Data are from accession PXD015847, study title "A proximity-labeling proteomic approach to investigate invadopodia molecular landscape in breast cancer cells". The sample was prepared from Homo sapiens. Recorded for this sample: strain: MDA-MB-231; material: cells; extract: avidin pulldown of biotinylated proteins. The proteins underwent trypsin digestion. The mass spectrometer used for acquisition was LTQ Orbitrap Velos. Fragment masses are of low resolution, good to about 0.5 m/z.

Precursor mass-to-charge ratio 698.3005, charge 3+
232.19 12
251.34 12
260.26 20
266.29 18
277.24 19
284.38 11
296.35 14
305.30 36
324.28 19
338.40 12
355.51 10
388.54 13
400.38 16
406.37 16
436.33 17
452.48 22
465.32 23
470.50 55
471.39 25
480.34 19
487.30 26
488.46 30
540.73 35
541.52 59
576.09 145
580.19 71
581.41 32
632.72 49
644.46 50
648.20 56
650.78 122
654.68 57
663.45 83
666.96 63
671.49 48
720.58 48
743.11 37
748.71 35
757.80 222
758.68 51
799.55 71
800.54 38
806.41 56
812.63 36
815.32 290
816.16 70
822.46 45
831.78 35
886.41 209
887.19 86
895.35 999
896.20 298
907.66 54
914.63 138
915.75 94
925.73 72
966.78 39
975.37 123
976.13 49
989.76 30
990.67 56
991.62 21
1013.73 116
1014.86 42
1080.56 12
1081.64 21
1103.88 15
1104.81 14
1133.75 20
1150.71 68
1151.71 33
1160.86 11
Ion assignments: y3 +WHK at 470.50; y6 +ISE at 799.55; y7 +D at 914.63; y8 +V at 1013.73; y9 +H at 1150.71; y9^2+ at 576.09; y10^2+ +L at 632.72; y12^2+ +YS at 757.80; y13^2+ +D at 815.32; y14^2+ +C(+57.02) at 895.35; y15^2+ +C(+57.02) at 975.37; b2 +(+57.02)-SC(+57.02) at 305.30; b3 +C(+57.02) at 465.32; b4 +D at 580.19; b8 at 1080.56; y3-18 at 452.48; y6 isotope at 800.54; y7 isotope at 915.75; y8 isotope at 1014.86; y9 isotope at 1151.71
Leading candidate: (+57.02)-SC(+57.02)C(+57.02)DYSLHVDISEWHK [high]
Mass error: +0.9 ppm; Matched intensity: 53%; Bond coverage: 10 of 15; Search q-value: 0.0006; Protein: Dihydropyrimidinase-related protein 2 (DPYSL2, Q16555); Residues: 131-146; Protein's organism: Homo sapiens; Observed mass: 2091.880 Da; Order taken from the database: Y5-S6, I11-E13, W14-K16